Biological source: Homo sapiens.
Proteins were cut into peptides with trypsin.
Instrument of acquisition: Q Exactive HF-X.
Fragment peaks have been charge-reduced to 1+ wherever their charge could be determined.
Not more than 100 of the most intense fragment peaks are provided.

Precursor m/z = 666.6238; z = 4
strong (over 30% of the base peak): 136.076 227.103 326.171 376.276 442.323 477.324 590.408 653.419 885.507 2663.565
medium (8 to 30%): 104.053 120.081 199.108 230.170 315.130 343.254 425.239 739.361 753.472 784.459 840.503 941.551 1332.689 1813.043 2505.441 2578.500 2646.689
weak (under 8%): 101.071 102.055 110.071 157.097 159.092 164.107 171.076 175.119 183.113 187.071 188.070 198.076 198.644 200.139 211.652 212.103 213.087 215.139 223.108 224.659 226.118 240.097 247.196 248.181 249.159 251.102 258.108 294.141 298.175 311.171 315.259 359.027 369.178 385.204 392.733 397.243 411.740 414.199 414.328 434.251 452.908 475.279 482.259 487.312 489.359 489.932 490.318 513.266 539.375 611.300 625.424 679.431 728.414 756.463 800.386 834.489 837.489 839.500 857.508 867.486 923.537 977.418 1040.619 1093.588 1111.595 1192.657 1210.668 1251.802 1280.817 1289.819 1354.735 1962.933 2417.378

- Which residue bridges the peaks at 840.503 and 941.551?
  The difference is 101.048, which corresponds to threonine (T), residue mass 101.048.

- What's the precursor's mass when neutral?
  (m/z − 1.00728) × 4 = 2662.466 Da.

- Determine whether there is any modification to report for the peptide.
  Yes, namely a TMT 6/10/11-plex tag on the N-terminus and a TMT 6/10/11-plex tag on K20.

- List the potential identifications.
  * (tmt)-LVPNMTPEVVGEQVTSYLTK(tmt)	confident

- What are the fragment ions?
  * 376.276 = y1
* 477.324 = y2
* 590.408 = y3
* 753.472 = y4
* 840.503 = y5
* 941.551 = y6
* 1040.619 = y7
* 1354.735 = y10
* 343.254 = b1
* 442.323 = b2
* 539.375 = b3
* 653.419 = b4
* 784.459 = b5
* 885.507 = b6
* 1111.595 = b8
* 1210.668 = b9
* 923.537 = y6-H2O
* 1093.588 = b8-H2O
* 1192.657 = b9-H2O
* 315.259 = a1
* 414.328 = a2
* 625.424 = a4
* 756.463 = a5
* 857.508 = a6
* 157.097 = internal VG
* 187.071 = internal GE
* 199.108 = internal TP
* 212.103 = internal PN
* 215.139 = internal LT
* 223.108 = internal SY-CO
* 227.103 = internal PE
* 240.097 = internal EQ-H2O
* 251.102 = internal SY
* 258.108 = internal EQ
* 311.171 = internal VPN
* 315.130 = internal GEQ
* 326.171 = internal PEV
* 414.199 = internal VGEQ
* 425.239 = internal PEVV
* 482.259 = internal PEVVG
* 611.300 = internal PEVVGE
* 101.071 = imm. Q
* 102.055 = imm. E
* 104.053 = imm. M
* 136.076 = imm. Y
* 230.170 = whole tag